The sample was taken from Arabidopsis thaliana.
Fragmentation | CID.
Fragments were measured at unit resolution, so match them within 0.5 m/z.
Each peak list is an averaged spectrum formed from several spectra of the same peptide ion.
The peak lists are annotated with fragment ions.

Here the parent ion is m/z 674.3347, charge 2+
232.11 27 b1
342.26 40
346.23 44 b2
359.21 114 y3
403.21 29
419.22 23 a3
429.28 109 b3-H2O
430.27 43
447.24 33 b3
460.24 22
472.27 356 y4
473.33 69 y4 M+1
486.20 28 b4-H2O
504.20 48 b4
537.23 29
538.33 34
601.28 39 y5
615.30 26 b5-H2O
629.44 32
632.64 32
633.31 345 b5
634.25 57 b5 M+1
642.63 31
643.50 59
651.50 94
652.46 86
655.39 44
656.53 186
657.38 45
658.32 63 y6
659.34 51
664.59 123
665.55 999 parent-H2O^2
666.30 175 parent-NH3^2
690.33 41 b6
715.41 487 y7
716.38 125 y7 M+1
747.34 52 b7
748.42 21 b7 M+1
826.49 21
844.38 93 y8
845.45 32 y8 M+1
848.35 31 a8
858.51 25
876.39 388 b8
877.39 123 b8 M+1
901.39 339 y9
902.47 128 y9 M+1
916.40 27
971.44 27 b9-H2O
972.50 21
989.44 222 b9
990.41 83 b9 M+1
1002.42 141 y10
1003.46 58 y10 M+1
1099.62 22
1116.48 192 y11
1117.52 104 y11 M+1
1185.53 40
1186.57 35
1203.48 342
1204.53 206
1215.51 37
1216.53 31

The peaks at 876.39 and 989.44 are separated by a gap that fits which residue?
It works out to 113.05, which fits leucine or isoleucine (L/I) (residue mass 113.08).

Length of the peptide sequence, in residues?
It has 12 residues.

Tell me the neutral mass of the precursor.
1346.655 Da, where the mass equals 2 times (m/z − 1.00728).

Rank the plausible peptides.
{"(+144.10)-SNTGEGGELPSR": 0.99}

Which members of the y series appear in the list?
y3, y4, y5, y6, y7, y8, y9, y10 and y11.

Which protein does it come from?
Glutamate synthase 1 [NADH], chloroplastic (GLT1, Q9LV03), residues 1042 to 1053.

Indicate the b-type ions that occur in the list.
b1, b2, b3, b4, b5, b6, b7, b8 and b9.